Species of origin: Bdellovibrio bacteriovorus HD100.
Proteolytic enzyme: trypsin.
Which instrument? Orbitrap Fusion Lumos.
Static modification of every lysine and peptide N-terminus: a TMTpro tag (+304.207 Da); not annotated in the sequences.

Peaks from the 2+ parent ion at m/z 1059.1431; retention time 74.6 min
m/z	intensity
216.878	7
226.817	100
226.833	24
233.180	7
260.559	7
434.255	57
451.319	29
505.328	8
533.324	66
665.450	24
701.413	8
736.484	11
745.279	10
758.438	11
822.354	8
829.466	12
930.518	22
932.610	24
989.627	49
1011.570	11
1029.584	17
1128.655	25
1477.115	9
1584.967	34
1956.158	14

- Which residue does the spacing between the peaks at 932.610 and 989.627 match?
  Gap 57.017: glycine (G), residue mass 57.021.

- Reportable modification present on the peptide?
  None.

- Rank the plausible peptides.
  {"EVPAGATVVGPVATLK": 0.99}

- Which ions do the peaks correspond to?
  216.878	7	?
226.817	100	?
226.833	24	?
233.180	7	?
260.559	7	?
434.255	57	b1
451.319	29	y1
505.328	8	a2
533.324	66	b2
665.450	24	y3
701.413	8	b4
736.484	11	y4
745.279	10	?
758.438	11	b5
822.354	8	?
829.466	12	b6
930.518	22	b7
932.610	24	y6
989.627	49	y7
1011.570	11	b8-H2O
1029.584	17	b8
1128.655	25	b9
1477.115	9	?
1584.967	34	y14
1956.158	14	?

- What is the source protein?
  Serine acetyltransferase (cysE, Q6MIN7), residues 153 to 168.